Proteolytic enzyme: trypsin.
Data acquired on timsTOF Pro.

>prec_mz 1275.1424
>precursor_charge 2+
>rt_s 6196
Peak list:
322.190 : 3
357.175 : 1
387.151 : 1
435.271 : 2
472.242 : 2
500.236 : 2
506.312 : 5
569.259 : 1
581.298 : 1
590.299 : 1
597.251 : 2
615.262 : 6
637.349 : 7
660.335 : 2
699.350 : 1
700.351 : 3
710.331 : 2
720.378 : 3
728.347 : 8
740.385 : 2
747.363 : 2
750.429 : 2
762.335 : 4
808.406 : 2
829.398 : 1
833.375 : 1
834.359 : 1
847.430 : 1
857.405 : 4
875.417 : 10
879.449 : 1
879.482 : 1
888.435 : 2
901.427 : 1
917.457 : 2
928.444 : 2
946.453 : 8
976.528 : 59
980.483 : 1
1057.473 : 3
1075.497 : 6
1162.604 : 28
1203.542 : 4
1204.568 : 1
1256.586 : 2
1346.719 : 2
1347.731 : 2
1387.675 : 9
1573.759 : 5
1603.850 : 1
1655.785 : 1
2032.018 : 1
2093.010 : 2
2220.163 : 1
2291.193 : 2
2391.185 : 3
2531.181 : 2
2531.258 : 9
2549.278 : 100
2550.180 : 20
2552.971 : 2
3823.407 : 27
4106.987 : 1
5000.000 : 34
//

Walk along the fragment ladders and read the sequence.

Given a precursor m/z of 1275.1424 and a charge of 2+, the neutral mass equals 2548.270 Da.

y ions in order from the C-terminus, measured from water plus a proton (19.018):
y2 322.190: +303.172 = a gap, perhaps F + R
y3 435.271: +113.081 = L/I
y4 506.312: +71.041 = A
y5 637.349: +131.037 = M
y6 750.429: +113.080 = L/I
y7 879.482: +129.053 = E
y8 976.528: +97.046 = P
y9 1162.604: +186.076 = W
y11 1346.719: +184.115 = a gap, perhaps A + L/I
y? 2291.193: +944.474 = a gap (residues unknown)
The gap from the last y ion to the whole peptide (MH+) is 258.08, which corresponds to possibly E + E

b ladder (N-terminus first), start = proton (1.007):
b? 387.151: +386.144 = a gap (residues unknown)
b? 500.236: +113.085 = L/I
b? 615.262: +115.026 = D
b? 728.347: +113.085 = L/I
b? 875.417: +147.070 = F
b? 946.453: +71.036 = A
b? 1075.497: +129.044 = E
b? 1203.542: +128.045 = Q
b? 1387.675: +184.133 = a gap, perhaps A + L/I
b? 1573.759: +186.084 = W

Between the cleavages of b 387.151 and y 2291.193, by the precursor mass: 128.06 = a gap, perhaps Q, or A + G

That gives <258.08><128.06>LDLFAEQ<184.133>WPELMAL<303.172>; these steps do not settle the rest. I and L are not distinguished.

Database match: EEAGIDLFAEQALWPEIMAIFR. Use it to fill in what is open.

The gap of 258.08 is EE, calculated 258.085.
The gap of 128.06 is AG, calculated 128.059.
The gap of 184.133 is AL, calculated 184.121.
The gap of 303.172 is FR, calculated 303.170.
Its calculated mass is 2548.267 Da, and the precursor gives 2548.270.

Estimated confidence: 0.99
Peaks accounted for:
ion	m/z
y2	322.19
internal AGID	357.18
b4	387.15
y3	435.27
a5	472.24
b5	500.24
y4	506.31
b6-H2O	597.25
b6	615.26
y5	637.35
a7	700.35
b7-H2O	710.33
b7	728.35
y6	750.43
b8-H2O	857.41
b8	875.42
y7	879.48
b9-H2O	928.44
b9	946.45
y8	976.53
b10-H2O	1057.47
b10	1075.50
y9	1162.60
b11	1203.54
b12-H2O	1256.59
y11	1346.72
y11 isotope	1347.73
b13	1387.68
b14	1573.76
y13	1603.85
y17-H2O	2032.02
y19	2220.16
y20	2291.19
parent	2549.28